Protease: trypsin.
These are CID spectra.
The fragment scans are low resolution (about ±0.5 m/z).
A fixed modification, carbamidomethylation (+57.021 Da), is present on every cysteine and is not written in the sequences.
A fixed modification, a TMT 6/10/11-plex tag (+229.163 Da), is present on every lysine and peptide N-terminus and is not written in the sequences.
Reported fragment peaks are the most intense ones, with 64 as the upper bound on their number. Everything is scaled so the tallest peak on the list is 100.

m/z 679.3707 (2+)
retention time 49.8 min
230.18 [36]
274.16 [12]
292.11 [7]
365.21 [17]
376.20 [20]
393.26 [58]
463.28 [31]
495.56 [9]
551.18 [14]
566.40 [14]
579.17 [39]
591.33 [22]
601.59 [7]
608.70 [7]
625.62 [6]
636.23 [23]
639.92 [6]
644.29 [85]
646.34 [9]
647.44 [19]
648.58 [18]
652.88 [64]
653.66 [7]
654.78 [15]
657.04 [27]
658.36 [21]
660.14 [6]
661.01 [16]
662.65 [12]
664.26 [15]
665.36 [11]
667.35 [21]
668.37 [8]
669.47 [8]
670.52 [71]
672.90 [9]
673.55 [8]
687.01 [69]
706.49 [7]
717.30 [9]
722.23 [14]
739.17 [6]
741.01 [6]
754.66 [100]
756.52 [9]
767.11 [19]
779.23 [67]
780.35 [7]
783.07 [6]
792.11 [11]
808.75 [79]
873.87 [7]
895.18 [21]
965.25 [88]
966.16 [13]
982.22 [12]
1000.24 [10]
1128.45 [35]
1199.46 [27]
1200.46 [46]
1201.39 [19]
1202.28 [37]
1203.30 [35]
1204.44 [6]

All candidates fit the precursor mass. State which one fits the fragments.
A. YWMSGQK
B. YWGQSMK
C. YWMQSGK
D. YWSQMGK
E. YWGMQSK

Option E, YWGMQSK.

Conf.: 0.99
Fragment ions: 965.25 (y6), 670.52 (precursor-H2O^2+), 779.23 (y5), 393.26 (b1), 579.17 (b2), 463.28 (y2), 636.23 (b3), 591.33 (y3), 895.18 (b5), 376.20 (y1), 767.11 (b4), 365.21 (a1), 551.18 (a2), 722.23 (y4), 966.16 (y6 M+1), 982.22 (b6), 780.35 (y5 M+1), 739.17 (a4)